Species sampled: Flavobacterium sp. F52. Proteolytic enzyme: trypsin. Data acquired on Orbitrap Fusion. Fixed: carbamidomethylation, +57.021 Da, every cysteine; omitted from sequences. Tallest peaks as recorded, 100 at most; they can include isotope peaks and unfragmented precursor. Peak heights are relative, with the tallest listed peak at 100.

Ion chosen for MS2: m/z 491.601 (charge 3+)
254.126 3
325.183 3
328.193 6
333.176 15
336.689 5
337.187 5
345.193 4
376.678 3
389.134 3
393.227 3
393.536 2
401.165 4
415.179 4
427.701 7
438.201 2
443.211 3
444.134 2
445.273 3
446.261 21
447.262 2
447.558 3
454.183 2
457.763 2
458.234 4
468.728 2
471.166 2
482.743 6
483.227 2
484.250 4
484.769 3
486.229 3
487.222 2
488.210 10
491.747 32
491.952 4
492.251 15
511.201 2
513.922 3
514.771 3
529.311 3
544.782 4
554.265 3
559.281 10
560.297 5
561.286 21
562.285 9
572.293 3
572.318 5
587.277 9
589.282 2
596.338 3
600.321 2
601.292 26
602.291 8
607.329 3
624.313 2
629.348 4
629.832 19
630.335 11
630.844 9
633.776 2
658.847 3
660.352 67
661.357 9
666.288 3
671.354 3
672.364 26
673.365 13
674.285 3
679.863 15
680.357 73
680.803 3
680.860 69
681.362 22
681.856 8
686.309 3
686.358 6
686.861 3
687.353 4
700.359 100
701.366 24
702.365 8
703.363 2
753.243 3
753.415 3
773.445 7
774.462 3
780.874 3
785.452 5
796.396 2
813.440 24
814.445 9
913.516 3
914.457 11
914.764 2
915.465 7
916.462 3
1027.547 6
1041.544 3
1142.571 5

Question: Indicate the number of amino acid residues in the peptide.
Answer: Its length is 13 residues.

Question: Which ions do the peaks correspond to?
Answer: 333.176 [y3 +N(+0.98)AK]; 446.261 [y4 +I]; 561.286 [y5 +D]; 660.352 [y6 +V]; 773.445 [y7 +I]; 572.318 [y10++ +RDV]; 629.832 [y11++ +D]; 680.357 [y12++ +T]; 601.292 [b5]; 700.359 [b6 +V]; 813.440 [b7 +I]; 1027.547 [b9 +VD]; 671.354 [y12-H2O++]; 672.364 [a6]; 785.452 [a7]; 415.179 [internal-DIN(+0.98)A]; 443.211 [internal-VDIN(+0.98)]; 486.229 [internal-DRDV]; 488.210 [internal-TDRD]; 447.262 [y4 isotope]; 562.285 [y5 isotope]; 602.291 [b5 isotope]; 630.335 [y11++ isotope]; 661.357 [y6 isotope]; 673.365 [a6 isotope]; 680.860 [y12++ isotope]; 681.362 [y12++ 2nd isotope]; 701.366 [b6 isotope]; 702.365 [b6 2nd isotope]; 703.363 [b6 3rd isotope]; 814.445 [b7 isotope]

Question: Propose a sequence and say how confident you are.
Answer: ITDRDVIVDIN(+0.98)AK
Probability: 95%

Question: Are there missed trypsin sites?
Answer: n = 1; after R4.

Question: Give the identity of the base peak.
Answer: m/z 700.359 = b6; the first 6 residues (ITDRDV), charge 1+.

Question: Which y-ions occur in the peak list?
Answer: y3, y4, y5, y6, y7, y10, y11 and y12.